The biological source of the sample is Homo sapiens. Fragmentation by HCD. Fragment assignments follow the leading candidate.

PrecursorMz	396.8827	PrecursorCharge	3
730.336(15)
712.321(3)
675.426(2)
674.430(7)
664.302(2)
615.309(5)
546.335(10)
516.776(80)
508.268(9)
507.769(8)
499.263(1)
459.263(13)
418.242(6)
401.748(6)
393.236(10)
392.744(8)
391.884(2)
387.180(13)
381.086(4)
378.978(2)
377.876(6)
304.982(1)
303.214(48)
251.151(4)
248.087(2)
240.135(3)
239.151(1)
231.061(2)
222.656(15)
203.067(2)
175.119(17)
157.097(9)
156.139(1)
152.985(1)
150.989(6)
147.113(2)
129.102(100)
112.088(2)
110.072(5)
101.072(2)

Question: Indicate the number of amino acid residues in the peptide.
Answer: 10 amino acid residues.

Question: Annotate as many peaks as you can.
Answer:
175.119: y1 +R
303.214: y2 +K
418.242: y3 +D
546.335: y4 +K
674.430: y5 +K
401.748: y6^2+ +Q
459.263: y7^2+ +D
516.776: y8^2+ +D
377.876: y9^3+ +V
157.097: b2 +GV
507.769: b9^2+
392.744: y6-18^2+
393.236: y6-17^2+
508.268: y8-17^2+
129.102: a2
203.067: int DD-28
231.061: int DD
101.072: Imm-Q
112.088: Imm-R-17

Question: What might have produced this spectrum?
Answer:
1. GVDDQKKDKR, very strong, 99%